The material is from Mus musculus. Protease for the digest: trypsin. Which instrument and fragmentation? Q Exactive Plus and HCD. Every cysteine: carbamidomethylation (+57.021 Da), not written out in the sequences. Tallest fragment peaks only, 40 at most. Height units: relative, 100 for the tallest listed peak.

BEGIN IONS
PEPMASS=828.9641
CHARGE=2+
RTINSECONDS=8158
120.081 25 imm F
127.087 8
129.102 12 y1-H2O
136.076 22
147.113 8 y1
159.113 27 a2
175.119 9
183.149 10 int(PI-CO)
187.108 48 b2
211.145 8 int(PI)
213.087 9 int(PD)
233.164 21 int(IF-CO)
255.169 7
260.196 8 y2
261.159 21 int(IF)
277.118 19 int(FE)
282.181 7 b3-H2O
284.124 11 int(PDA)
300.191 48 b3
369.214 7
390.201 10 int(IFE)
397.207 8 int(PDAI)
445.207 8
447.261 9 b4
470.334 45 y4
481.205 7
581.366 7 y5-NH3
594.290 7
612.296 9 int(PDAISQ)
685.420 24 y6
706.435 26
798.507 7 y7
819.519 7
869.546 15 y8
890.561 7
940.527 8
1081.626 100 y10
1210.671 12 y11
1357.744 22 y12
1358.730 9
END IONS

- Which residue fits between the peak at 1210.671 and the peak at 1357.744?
  Difference 147.073, in line with phenylalanine (F) (residue mass 147.068).

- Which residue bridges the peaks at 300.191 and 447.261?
  The gap amounts to 147.070; the matching residue is phenylalanine (F) at residue mass 147.068.

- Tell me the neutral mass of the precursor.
  With 1.00728 as the proton mass, (m/z − 1.00728) × 2 = 1655.914 Da.

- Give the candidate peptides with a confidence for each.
  SVIFEPDAISQPILK, very strong, 99%